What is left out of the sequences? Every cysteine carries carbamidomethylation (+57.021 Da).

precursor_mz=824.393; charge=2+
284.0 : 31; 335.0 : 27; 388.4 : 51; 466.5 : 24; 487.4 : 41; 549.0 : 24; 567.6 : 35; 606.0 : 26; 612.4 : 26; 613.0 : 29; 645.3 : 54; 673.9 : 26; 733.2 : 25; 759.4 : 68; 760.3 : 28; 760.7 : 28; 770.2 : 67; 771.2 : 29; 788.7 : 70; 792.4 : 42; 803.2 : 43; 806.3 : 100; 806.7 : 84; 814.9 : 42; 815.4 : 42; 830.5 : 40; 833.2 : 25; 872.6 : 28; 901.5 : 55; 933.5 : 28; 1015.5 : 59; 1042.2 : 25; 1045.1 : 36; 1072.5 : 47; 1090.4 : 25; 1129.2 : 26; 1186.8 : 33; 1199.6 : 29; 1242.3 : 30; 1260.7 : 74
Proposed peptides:
1) SLTCGGGNAANSAVAAAR	almost certain, 99%
Monoisotopic mass: 1646.7795 Da | Matched intensity: 41% | Backbone bonds with an ion: 11 of 17 | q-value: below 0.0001 | From protein: Carbohydrate kinase PfkB domain-containing protein (AB1Y20_010671, A0AB34IQC9) | Measured neutral mass: 1646.771 Da
Explained peaks: y_4 at 388.4; y_5 at 487.4; y_7 at 645.3; y_8 at 759.4; y_9 at 830.5; y_10 at 901.5; y_11 at 1015.5; y_12 at 1072.5; y_14 at 1186.8; y_15++ at 673.9; b_12 at 1090.4; b_14 at 1260.7; b_10-NH3 at 872.6; precursor-H2O++ at 815.4; y_8 13C at 760.3

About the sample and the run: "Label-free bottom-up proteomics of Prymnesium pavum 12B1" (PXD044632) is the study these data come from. Species: Prymnesium parvum. Experimental condition: strain: 12B1; material: lyophilized cell pellet; extract: tryptic peptides (urea/SDS lysate). The protein sample was treated with trypsin for digestion. Tandem mass spectra were obtained on Orbitrap Fusion by means of CID fragmentation. Fragment masses are of low resolution, good to about 0.5 m/z.